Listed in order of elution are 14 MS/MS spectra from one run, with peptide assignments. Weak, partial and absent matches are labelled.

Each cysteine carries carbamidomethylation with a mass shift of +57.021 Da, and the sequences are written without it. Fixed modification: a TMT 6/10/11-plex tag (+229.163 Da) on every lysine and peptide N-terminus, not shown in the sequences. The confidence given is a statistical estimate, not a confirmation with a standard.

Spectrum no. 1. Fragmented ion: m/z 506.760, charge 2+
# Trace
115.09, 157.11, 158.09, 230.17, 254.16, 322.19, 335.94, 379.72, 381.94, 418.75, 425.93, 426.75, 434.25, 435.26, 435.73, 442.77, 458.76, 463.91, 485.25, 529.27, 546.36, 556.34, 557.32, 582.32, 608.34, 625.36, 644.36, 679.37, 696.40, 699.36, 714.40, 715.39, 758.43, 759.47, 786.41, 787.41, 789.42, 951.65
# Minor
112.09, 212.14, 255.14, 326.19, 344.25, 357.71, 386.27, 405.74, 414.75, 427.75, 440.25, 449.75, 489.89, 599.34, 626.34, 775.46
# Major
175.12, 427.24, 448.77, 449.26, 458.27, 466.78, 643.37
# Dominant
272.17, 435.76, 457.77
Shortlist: unassigned

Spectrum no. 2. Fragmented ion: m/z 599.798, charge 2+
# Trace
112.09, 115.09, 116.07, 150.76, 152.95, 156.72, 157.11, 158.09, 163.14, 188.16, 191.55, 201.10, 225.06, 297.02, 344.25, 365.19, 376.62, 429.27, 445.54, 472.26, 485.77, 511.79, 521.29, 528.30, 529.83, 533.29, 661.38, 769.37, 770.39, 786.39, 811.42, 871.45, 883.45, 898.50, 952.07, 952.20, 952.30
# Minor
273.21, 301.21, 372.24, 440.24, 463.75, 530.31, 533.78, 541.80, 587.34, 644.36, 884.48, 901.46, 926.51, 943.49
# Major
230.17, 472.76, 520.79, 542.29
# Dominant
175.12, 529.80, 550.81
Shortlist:
1. AAGTGGS[+79.9663]GRR 95%
Elemental formula: C41[13C]4H81N17[15N]O18P; Matched intensity: 47%; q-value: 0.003; Protein: PPM-type phosphatase domain-containing protein (CHLRE_03g190000v5, A0A2K3DYA2); Location: 361-370; Stretches of unproven order: S7-R9
Fragment assignments: imm R-17 at 112.09; y1-18 at 157.11; y1-17 at 158.09; y1 at 175.12; whole tag at 230.17; a1 at 273.21; b1 at 301.21; a2 at 344.25; y8-98^2+ at 365.19; b2 at 372.24; b3 at 429.27; b9-98^2+ at 463.75; b4 at 530.31; precursor-98^2+ at 550.81; b5 at 587.34; b6 at 644.36; b8-98 at 770.39; b9-98 at 926.51

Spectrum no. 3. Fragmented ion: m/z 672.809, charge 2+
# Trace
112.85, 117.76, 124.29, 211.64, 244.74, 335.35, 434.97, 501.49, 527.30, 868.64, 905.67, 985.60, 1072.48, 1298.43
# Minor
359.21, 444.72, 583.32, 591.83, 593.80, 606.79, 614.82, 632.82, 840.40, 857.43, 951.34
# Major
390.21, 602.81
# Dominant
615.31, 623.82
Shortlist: none found

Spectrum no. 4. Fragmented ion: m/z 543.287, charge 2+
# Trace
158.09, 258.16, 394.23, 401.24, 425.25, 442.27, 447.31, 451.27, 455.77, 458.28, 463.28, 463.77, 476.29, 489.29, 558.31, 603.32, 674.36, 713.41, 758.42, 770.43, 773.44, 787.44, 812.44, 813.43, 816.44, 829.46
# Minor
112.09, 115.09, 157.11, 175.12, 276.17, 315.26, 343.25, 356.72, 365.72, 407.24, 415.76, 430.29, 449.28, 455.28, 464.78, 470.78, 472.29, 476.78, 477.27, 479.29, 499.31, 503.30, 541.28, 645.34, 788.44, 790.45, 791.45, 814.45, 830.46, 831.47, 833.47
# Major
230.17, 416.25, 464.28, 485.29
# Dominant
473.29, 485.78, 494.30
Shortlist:
1. LSSGRT[+79.9663]R 45%
2. LSS[+79.9663]GRTR 15%
3. anything else 40%
Fragment assignments (first sequence): imm R-17 at 112.09; y1-18 at 157.11; y1-17 at 158.09; y1 at 175.12; whole tag at 230.17; y2-98 at 258.16; a1 at 315.26; b1 at 343.25; b5-18^2+ at 356.72; b5^2+ at 365.72; b6-98^2+ at 407.24; b2 at 430.29; precursor-98^2+ at 494.30; b3-18 at 499.31; y5-98 at 558.31; y6-98 at 645.34; b5-17 at 713.41

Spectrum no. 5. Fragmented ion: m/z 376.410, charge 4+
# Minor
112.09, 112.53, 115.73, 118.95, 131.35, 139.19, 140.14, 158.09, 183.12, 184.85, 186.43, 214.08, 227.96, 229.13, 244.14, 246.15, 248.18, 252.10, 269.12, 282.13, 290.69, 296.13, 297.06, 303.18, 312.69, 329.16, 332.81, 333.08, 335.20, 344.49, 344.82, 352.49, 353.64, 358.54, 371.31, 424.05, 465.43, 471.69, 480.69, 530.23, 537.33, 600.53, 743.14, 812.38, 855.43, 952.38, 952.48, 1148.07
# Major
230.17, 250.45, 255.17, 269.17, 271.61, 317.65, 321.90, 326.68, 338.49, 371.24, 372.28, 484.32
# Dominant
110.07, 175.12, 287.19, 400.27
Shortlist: no reliable match

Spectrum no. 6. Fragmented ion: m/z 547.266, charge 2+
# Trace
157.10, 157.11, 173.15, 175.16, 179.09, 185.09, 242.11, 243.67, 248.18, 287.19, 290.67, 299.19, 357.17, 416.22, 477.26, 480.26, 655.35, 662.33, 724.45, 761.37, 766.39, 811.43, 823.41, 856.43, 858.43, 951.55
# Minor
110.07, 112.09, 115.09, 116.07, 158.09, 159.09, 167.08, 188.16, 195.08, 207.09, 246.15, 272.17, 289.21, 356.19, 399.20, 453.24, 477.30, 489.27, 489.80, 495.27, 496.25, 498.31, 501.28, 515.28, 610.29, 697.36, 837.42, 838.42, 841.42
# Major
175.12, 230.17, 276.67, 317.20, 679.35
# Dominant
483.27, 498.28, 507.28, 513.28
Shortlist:
1. SPS[+79.9663]PPGSR 70%
2. anything else 30%
Fragment assignments: imm R-17 at 112.09; y1-18 at 157.11; y1-17 at 158.09; y1 at 175.12; whole tag at 230.17; internal-PGS at 242.11; a1 at 289.21; b1 at 317.20; y4-17 at 399.20; y4 at 416.22; b3-98 at 483.27; y5-18 at 495.27; y5-17 at 496.25; precursor-98^2+ at 498.28; y5 at 513.28; y7-98 at 679.35

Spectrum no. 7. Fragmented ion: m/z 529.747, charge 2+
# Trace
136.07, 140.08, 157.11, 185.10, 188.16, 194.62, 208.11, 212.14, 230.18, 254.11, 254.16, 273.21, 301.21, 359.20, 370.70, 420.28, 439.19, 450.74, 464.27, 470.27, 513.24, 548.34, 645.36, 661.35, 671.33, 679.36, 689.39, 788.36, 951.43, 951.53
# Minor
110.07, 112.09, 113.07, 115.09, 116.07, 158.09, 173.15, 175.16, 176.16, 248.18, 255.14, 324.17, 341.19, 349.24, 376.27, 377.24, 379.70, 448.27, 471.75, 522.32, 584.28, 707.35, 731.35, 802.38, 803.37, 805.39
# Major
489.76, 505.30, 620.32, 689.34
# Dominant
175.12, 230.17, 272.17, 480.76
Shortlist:
1. FAGDS[+79.9663]PR 90%
Elemental formula: C40[13C]4H69N11[15N]O16P; Matched intensity: 68%; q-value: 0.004; Protein: EF-hand domain-containing protein (CHLRE_16g652400v5, A0A2K3CSY2); Location: 1721-1727; Stretches of unproven order: none
Fragment assignments: imm R-17 at 112.09; y1-18 at 157.11; y1-17 at 158.09; y1 at 175.12; whole tag at 230.17; y2-18 at 254.16; y2-17 at 255.14; y2 at 272.17; y3-98 at 341.19; a1 at 349.24; b1 at 377.24; a2 at 420.28; b2 at 448.27; precursor-98^2+ at 480.76; b3 at 505.30; y5-98 at 513.24; y6-98 at 584.28; b4 at 620.32; b5-98 at 689.34

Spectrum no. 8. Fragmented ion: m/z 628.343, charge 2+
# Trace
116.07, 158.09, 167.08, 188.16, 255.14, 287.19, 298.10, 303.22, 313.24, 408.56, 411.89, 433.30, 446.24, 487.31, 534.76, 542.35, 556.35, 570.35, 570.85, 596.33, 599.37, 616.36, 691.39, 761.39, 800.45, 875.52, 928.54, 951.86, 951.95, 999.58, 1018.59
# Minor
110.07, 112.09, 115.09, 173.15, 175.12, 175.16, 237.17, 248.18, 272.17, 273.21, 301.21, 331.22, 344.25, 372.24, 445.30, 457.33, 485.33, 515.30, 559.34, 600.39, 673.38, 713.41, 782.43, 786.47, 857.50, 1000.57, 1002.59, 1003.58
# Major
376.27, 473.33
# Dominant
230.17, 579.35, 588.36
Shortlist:
1. AALGGNS[+79.9663]K 95%
Elemental formula: C45[13C]8H93N12[15N]2O18P; Matched intensity: 55%; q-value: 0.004; Protein: PAS domain-containing protein (CHLRE_05g233650v5, A0A2K3DRY5); Location: 1491-1498; Stretches of unproven order: none
Fragment assignments: whole tag at 230.17; a1 at 273.21; b1 at 301.21; a2 at 344.25; b2 at 372.24; y1 at 376.27; y2-98 at 445.30; a3 at 457.33; b3 at 485.33; b4 at 542.35; y3-98 at 559.34; precursor-98^2+ at 579.35; b5 at 599.37; y4-98 at 616.36; y5-98 at 673.38; b6 at 713.41; b7-98 at 782.43; y6-98 at 786.47; y7-98 at 857.50

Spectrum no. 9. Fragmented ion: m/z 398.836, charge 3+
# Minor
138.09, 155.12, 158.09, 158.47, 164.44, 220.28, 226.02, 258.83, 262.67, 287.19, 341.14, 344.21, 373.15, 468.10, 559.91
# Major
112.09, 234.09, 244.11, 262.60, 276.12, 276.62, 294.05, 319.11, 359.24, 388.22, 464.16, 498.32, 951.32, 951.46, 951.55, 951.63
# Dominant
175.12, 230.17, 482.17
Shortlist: not identified

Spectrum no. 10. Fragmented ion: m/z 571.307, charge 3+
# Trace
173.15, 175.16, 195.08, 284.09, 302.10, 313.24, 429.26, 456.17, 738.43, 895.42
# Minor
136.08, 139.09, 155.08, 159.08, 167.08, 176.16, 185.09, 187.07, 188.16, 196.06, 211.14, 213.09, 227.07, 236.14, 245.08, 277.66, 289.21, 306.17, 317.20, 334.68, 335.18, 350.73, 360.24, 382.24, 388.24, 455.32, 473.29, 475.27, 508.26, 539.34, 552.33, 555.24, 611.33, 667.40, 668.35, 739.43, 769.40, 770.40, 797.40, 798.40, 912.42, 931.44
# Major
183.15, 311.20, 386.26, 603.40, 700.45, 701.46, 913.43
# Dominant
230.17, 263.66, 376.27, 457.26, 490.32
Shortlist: no peptide assigned

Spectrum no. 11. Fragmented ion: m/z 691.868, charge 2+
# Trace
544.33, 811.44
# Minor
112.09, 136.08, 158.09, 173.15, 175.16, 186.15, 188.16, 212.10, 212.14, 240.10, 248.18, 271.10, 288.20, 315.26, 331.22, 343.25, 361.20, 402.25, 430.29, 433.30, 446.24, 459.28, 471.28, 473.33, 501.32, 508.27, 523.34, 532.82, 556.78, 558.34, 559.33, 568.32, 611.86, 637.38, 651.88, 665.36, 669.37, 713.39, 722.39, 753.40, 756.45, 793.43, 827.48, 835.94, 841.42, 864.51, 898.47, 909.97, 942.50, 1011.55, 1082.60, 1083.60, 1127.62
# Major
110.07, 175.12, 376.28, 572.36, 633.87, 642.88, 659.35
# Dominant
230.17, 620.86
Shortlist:
1. LSAAPSATS[+79.9663]LR 65%
2. LSAAPSAT[+79.9663]SLR 25%
Protein: EF-hand domain-containing protein (CHLRE_05g242200v5, A0A2K3DSF6); Location: 367-377
Fragment assignments (first sequence): imm R-17 at 112.09; y1-17 at 158.09; y1 at 175.12; whole tag at 230.17; y2 at 288.20; a1 at 315.26; b1 at 343.25; b2 at 430.29; a3 at 473.33; b3 at 501.32; b4 at 572.36; precursor-98^2+ at 642.88; y7-98 at 713.39; b6 at 756.45; b7 at 827.48; y10-98 at 942.50

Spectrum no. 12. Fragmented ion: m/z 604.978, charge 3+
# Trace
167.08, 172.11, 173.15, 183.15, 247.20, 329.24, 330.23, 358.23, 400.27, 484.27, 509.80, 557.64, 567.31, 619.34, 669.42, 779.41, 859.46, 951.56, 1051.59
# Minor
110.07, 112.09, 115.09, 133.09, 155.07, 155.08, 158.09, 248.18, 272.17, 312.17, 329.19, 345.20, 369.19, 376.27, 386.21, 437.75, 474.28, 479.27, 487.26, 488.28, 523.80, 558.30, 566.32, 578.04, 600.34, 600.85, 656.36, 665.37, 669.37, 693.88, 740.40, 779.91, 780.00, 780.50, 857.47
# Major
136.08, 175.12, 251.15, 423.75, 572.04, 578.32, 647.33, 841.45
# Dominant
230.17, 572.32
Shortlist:
1. DRYPLTAS[+79.9663]LTGPGR 99%
Elemental formula: C73[13C]4H127N21[15N]O26P; Matched intensity: 60%; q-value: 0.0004; Protein: Uncharacterized protein (CHLRE_13g567363v5, A0A2K3CZD8); Location: 76-89; Stretches of unproven order: Y3-L5, P12-G13
Fragment assignments: imm R-17 at 112.09; imm Y at 136.08; internal-GP at 155.08; y1-17 at 158.09; y1 at 175.12; whole tag at 230.17; b2^2+ at 251.15; y3-17 at 312.17; y3 at 329.19; b1 at 345.20; y4-17 at 369.19; y4 at 386.21; b5^2+ at 437.75; b6-18^2+ at 479.27; b2-17 at 484.27; y5 at 487.26; b6^2+ at 488.28; b7^2+ at 523.80; b8-98^2+ at 558.30; precursor-98^3+ at 572.32; y6 at 600.34; b3-17 at 647.33; b10-98^2+ at 665.37; y7-98 at 669.37; b11-98^2+ at 693.88; y8-98 at 740.40; y9-98 at 841.45; b5-17 at 857.47; y11-98 at 1051.59

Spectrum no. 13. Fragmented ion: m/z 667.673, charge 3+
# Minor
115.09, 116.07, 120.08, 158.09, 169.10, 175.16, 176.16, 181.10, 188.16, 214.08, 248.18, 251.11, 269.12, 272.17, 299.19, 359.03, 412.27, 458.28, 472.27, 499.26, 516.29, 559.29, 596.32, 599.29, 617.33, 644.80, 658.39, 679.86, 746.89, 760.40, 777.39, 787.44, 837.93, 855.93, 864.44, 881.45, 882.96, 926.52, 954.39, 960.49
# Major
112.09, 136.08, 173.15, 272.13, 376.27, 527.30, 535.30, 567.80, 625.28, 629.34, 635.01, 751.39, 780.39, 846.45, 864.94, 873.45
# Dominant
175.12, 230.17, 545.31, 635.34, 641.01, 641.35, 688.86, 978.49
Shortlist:
1. S[+79.9663]LDIERPTYTNLNR 85%
2. SLDIERPT[+79.9663]YTNLNR 15%
Elemental formula: C80[13C]4H139N23[15N]O30P; Matched intensity: 47%; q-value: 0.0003; Stretches of unproven order: S1-D3, I4-E5, N11-N13
Fragment assignments (first sequence): imm R-17 at 112.09; imm Y at 136.08; y1-17 at 158.09; y1 at 175.12; whole tag at 230.17; y2-17 at 272.13; b2-98 at 412.27; y4-17 at 499.26; y4 at 516.29; b3-98 at 527.30; y9-17^2+ at 559.29; y9^2+ at 567.80; y5 at 617.33; b3 at 625.28; precursor-98^3+ at 635.01; precursor-98^3+ M+1 at 635.34; y11-18^2+ at 679.86; y11^2+ at 688.86; b11-98^2+ at 751.39; y6 at 780.39; y7 at 881.45; y8-18 at 960.49; y8 at 978.49

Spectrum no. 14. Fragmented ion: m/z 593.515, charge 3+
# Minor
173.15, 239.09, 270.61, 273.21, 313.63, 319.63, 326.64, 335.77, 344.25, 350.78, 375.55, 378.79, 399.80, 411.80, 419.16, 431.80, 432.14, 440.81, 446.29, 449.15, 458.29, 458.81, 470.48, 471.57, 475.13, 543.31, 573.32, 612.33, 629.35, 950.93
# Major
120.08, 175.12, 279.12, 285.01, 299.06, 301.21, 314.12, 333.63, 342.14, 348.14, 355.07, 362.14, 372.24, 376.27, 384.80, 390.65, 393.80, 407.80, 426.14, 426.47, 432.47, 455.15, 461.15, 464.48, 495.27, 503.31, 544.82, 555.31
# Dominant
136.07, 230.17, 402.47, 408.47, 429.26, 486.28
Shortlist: unassigned

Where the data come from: In terms of species, the sample is from Chlamydomonas reinhardtii. The study asks how the kinase CDKL5 (LF5) is activated by LF2 and how its loss changes cilia in Chlamydomonas. Purified flagella from wild type and lf5 mutant cells, along with CDKL5 mutant and rescued strains, were compared by TMT-labelled proteomics and phosphoproteomics. Each run holds a TMT mix of several strains. Sample details: method: TMT 6-plex, Q Exactive Plus. The sample was digested using trypsin. Frag. method: HCD.